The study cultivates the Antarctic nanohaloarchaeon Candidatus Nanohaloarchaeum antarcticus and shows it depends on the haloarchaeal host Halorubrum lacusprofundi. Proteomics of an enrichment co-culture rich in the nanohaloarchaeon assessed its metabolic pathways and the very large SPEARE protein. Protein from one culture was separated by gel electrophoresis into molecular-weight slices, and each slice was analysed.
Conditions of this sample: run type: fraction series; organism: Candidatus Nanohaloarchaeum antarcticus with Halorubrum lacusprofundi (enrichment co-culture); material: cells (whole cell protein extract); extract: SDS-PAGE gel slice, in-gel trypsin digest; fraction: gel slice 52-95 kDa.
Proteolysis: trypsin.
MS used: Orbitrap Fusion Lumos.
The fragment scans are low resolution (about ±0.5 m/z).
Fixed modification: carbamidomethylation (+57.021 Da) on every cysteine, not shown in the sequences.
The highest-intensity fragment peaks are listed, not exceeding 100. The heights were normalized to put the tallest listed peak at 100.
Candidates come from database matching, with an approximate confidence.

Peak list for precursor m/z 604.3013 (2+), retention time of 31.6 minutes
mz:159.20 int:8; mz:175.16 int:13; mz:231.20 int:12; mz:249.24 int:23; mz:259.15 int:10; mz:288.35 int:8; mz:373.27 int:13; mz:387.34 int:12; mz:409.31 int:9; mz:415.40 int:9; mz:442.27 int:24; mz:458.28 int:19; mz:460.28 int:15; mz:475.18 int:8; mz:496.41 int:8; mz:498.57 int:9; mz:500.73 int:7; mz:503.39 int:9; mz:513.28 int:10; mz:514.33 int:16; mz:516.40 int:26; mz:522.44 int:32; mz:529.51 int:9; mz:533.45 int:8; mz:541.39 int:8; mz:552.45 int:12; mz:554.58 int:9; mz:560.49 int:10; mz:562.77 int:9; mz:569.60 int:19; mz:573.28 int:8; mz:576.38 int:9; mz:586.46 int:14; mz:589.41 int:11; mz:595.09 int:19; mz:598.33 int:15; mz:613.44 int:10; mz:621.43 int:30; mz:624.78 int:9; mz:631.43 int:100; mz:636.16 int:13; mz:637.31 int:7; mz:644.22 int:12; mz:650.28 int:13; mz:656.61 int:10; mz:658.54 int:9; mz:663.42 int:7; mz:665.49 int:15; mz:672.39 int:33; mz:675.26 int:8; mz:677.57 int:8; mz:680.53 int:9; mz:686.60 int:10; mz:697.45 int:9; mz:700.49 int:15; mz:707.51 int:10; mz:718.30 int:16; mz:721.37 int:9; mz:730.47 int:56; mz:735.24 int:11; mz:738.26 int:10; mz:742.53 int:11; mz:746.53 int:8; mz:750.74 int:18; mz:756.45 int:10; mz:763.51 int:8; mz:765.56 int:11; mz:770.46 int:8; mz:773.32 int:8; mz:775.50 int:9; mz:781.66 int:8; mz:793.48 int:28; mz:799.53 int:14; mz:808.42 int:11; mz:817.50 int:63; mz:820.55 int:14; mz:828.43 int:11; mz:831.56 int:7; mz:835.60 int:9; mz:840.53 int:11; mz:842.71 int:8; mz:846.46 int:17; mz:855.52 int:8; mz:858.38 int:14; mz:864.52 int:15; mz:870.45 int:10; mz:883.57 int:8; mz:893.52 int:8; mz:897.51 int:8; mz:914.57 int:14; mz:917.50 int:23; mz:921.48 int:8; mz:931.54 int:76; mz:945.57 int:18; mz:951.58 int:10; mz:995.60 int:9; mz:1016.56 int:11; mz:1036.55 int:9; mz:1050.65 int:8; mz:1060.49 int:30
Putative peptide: EFNSVDEVLR
Assignment confidence: near certain
Close rivals: -
Modifications: none
Formula: C52H82N14O19
Calculated monoisotopic mass: 1206.5881 Da
Share of listed intensity explained: 29%
Bonds covered: 8 of 9
Peak assignments: y1 (175.16), y2 (288.35), y3 (387.34), y4 (516.40), y5 (631.43), y6 (730.47), y7 (817.50), y7++ (409.31), y8 (931.54), b2-H2O (259.15), b3-H2O (373.27), b4-H2O (460.28), b6-NH3 (675.26), a2 (249.24)